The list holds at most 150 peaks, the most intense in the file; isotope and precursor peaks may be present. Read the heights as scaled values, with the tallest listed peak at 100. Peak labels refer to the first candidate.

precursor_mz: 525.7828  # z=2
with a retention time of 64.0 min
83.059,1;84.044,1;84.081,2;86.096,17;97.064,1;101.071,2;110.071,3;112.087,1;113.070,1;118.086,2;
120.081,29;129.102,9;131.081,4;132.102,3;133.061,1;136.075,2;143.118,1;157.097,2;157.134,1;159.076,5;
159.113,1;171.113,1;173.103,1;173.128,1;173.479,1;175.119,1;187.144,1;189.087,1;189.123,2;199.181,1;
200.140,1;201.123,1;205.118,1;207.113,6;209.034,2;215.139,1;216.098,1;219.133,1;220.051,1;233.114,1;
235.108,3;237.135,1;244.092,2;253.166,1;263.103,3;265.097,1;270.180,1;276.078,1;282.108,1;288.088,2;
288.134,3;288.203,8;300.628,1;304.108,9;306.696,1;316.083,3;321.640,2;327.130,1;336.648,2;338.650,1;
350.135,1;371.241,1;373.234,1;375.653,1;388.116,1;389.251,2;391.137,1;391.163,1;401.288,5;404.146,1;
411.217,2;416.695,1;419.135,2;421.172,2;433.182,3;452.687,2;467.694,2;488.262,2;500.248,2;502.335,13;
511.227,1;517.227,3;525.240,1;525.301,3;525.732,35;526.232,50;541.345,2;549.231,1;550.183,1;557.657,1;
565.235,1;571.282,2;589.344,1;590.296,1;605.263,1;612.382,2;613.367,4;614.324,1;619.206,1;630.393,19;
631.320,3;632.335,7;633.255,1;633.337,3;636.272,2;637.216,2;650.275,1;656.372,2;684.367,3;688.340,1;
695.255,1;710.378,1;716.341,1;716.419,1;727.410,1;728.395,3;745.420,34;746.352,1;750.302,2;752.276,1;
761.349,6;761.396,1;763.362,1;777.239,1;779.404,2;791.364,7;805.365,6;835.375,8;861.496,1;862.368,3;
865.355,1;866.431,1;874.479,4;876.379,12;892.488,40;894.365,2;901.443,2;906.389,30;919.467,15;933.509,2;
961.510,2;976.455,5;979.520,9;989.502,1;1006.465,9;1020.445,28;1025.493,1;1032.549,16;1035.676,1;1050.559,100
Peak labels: parent at 1050.56, y7 at 892.49, y6 at 745.42, immonium F at 120.08, y5 at 630.39, immonium L/I at 86.10, b8 at 919.47, y4 at 502.34, y8 at 979.52, y2 at 288.20, b2 at 159.08, y3 at 401.29, a2 at 131.08, y7-H2O at 874.48, y5-NH3 at 613.37, b3-H2O at 288.13, y1 at 132.10, y6-NH3 at 728.40, y8-H2O at 961.51, b4 at 421.17, y5-H2O at 612.38, immonium Q at 101.07, y6-H2O at 727.41, immonium Q-NH3 at 84.04, immonium R-NH3 at 112.09, b6 at 650.28, b5 at 549.23, internal SFD at 350.14, internal FDQ at 391.16, b7 at 763.36, b6-NH3 at 633.26, y5-H2O++ at 306.70, internal TIR at 371.24
Ranked matches:
- ASFDQTIRI | 99%
Mods: none
Elemental formula: C46H75N13O15
Monoisotopic mass: 1049.5506 Da
Precursor mass error: +0.5 ppm
Intensity explained: 47%
Bond coverage: 8 of 8

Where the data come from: Source species: Homo sapiens. Sample conditions: run type: fraction series; strain: SK-N-MC expressing HLA-A*02:01; material: cells; health: Ewing sarcoma; treatment: untreated; extract: HLA class I peptides (bb7.2 immunoprecipitation); fraction: 2. The samples were not digested with a protease. The experiment used Orbitrap Fusion as its mass spectrometer.